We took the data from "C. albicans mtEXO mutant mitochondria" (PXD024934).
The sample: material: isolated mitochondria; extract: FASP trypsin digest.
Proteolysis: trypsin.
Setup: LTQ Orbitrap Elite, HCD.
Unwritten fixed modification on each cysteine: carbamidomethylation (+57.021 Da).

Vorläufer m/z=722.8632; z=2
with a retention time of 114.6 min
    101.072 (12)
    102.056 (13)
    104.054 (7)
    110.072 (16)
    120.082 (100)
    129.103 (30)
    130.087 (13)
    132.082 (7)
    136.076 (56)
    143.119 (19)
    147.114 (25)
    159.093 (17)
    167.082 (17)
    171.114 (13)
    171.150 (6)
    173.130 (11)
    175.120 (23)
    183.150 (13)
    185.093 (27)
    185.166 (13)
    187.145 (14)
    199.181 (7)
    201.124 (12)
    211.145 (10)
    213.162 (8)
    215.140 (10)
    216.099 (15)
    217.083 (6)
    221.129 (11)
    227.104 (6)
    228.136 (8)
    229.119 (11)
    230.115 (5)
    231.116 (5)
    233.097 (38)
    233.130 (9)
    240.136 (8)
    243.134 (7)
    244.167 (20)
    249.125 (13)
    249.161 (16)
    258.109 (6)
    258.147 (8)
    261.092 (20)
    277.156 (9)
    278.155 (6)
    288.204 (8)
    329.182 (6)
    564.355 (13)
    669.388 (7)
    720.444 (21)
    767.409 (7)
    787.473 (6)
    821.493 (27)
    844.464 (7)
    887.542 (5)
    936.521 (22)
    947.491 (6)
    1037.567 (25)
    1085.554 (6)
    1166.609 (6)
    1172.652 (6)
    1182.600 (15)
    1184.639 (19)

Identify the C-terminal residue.
R (arginine).

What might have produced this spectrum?
EMFTDTGVYILR
ID confidence: very high

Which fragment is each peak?
y1 (175.120) | y2 (288.204) | y4 (564.355) | y6 (720.444) | y7 (821.493) | y8 (936.521) | y9 (1037.567) | y10 (1184.639) | b2 (261.092) | a1 (102.056) | a2 (233.097) | internal-TD (217.083) | internal-FT-CO (221.129) | internal-FT-H2O (231.116) | internal-TGV-H2O (240.136) | internal-FT (249.125) | internal-YI-CO (249.161) | internal-TGV (258.147) | internal-YI (277.156) | Imm-M (104.054) | Imm-F (120.082) | Imm-Y (136.076)